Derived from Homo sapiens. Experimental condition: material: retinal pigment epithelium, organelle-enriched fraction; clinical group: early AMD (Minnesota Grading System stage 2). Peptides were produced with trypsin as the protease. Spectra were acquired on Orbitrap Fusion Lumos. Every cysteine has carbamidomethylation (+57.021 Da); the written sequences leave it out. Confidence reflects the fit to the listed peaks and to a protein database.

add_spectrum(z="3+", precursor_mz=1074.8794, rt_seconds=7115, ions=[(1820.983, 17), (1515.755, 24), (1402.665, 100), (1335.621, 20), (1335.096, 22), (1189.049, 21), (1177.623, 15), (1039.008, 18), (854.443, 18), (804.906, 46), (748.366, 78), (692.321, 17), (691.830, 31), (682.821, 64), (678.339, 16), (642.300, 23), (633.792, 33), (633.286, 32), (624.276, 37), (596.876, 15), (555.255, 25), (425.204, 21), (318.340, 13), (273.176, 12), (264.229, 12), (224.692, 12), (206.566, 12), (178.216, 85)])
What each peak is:
- y12, 1402.67
- y13 +L, 1515.76
- b12++, 555.26
- b14++ +SS, 642.30
- b15++ +V, 691.83
- b16++ +L, 748.37
- b17++ +L, 804.91
- b18++ +V, 854.44
- b19 +L, 1820.98
- b14-H2O++, 633.29
- b15-H2O++, 682.82
- b14-H2O++ iso1, 633.79
Call: HYASHTGGAVGASSVLLVLPEELDTETINNK
Conf.: 60%